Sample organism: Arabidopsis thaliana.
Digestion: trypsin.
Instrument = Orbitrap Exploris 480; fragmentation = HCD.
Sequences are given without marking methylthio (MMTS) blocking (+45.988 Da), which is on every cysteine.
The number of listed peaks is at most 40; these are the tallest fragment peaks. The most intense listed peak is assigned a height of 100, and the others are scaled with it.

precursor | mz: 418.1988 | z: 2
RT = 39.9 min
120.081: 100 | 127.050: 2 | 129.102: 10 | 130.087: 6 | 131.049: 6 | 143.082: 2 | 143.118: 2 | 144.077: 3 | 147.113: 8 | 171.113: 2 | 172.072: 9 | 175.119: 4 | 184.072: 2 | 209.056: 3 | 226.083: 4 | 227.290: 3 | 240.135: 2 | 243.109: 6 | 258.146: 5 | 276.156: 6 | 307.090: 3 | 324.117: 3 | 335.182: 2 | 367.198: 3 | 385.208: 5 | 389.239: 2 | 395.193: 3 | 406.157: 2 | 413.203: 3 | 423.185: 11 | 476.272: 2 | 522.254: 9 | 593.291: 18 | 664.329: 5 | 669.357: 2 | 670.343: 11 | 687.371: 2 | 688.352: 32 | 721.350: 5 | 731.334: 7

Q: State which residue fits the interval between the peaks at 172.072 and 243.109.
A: The residue matching the gap of 71.037 is alanine (A), residue mass 71.037.

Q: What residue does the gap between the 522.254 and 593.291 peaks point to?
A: The spacing of 71.037 matches alanine (A), whose residue mass is 71.037.

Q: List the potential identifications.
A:
* NGAAVVCR (confidence 99%)

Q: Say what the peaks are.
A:
175.119  y1
324.117  y2
423.185  y3
522.254  y4
593.291  y5
664.329  y6
721.350  y7
172.072  b2
243.109  b3
307.090  y2-NH3
406.157  y3-NH3
226.083  b3-NH3
144.077  a2

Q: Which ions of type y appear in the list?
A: y1, y2, y3, y4, y5, y6 and y7.

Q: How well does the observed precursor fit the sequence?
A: The mass error is -1.2 ppm, as the calculated m/z is 418.1993.

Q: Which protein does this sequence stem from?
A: T10O22.4 (Q9LM39), residues 563 to 570; the same sequence is also encoded elsewhere (other genes: 4).

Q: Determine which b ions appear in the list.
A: b2 and b3.